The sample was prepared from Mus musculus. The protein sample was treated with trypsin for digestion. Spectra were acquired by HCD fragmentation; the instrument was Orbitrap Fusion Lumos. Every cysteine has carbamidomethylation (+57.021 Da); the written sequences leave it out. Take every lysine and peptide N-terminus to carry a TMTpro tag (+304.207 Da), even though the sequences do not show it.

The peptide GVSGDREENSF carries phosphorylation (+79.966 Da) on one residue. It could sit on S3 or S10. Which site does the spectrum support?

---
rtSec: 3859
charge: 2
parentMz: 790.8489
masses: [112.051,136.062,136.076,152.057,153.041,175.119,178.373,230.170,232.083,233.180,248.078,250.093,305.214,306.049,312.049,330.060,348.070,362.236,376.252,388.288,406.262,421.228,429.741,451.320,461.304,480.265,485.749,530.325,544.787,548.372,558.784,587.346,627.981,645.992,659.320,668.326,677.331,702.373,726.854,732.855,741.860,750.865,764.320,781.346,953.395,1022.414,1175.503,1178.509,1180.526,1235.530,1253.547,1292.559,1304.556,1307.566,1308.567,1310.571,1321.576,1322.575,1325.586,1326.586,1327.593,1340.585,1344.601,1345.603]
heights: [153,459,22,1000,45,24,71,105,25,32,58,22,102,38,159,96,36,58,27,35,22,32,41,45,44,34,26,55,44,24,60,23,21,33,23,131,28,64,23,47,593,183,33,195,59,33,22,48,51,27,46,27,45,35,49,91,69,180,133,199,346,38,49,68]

Evidence: y6 at 781.346 and y8 at 953.395. Fits S3. Does not fit S10. Localized to S3: GVS[Phospho]GDREENSF.

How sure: 99%
Peak labels:
| m/z | ion |
|---|---|
| 781.346 | y6 |
| 953.395 | y8 +GD |
| 362.236 | b1 +G |
| 461.304 | b2 +V |
| 764.320 | y6-NH3 |
| 1022.414 | y9-H3PO4 |
| 530.325 | b3-H3PO4 |
| 587.346 | b4-H3PO4 |
| 702.373 | b5-H3PO4 |
| 429.741 | b6-H3PO4^2+ |
| 558.784 | b8-H3PO4^2+ |
| 1310.571 | b9-H2O |
| 659.320 | b10-H3PO4^2+ |
| 741.860 | precursor-H3PO4^2+ |
| 305.214 | tag ion |